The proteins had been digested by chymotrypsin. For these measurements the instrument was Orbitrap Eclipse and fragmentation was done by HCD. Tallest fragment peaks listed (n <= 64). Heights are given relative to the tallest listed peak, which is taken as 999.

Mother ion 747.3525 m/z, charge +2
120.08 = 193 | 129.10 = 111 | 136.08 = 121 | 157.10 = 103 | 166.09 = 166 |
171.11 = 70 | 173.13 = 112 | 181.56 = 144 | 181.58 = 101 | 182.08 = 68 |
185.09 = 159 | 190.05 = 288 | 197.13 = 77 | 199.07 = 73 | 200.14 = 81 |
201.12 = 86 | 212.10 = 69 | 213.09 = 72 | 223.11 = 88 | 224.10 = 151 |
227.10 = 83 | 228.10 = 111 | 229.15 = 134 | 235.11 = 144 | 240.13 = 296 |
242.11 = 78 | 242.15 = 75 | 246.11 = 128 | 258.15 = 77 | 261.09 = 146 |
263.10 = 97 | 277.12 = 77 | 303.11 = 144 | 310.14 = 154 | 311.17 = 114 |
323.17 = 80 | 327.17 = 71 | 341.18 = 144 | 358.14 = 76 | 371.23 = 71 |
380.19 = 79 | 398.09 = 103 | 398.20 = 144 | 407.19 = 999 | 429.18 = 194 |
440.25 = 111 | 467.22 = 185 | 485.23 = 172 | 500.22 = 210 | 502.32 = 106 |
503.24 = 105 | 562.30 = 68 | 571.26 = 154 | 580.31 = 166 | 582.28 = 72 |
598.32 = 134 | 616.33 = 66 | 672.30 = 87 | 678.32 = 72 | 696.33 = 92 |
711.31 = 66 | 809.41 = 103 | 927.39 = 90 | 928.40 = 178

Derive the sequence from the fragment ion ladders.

The precursor sits at m/z 747.3525 with charge 2+, so the neutral mass is 1492.690 Da.

y series from the C-terminal end, starting value H2O + H+ (19.018):
y1 166.09: +147.07 = F
y2 223.11: +57.02 = G
y3 310.14: +87.03 = S
y4 407.19: +97.05 = P
What remains between the final y ion and the whole peptide (MH+)? 1086.51 = an unresolved gap

Series: b; read from: N-terminus; start: a proton (1.007):
b1 190.05: +189.04 = M(+15.99) with the terminal +42.01
b2 261.09: +71.04 = A
b3 358.14: +97.05 = P
b4 429.18: +71.04 = A
b5 500.22: +71.04 = A
b6 571.26: +71.04 = A
b7 672.30: +101.04 = T

Joining the ladders at b 672.30 and y 407.19: 415.21 = an unresolved gap

These steps get as far as (ac)-M(ox)APAAAT<415.21>PSGF, leaving the gaps open.

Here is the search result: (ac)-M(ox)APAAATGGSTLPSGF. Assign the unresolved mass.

GGSTL accounts for the 415.21 gap (calc. 415.207).
Its calculated mass is 1492.687 Da, and the precursor gives 1492.690.

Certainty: near certain, 99%
Assignments: y1 at 166.09, y2 at 223.11, y3 at 310.14, y4 at 407.19, b1 at 190.05, b2 at 261.09, b3 at 358.14, b4 at 429.18, b5 at 500.22, b6 at 571.26, b7 at 672.30, b8-H2O at 711.31, internal PSG-H2O at 224.10, internal GST-H2O at 228.10, internal APA at 240.13, internal PSG at 242.11, internal GST at 246.11, internal APAA at 311.17, immonium F at 120.08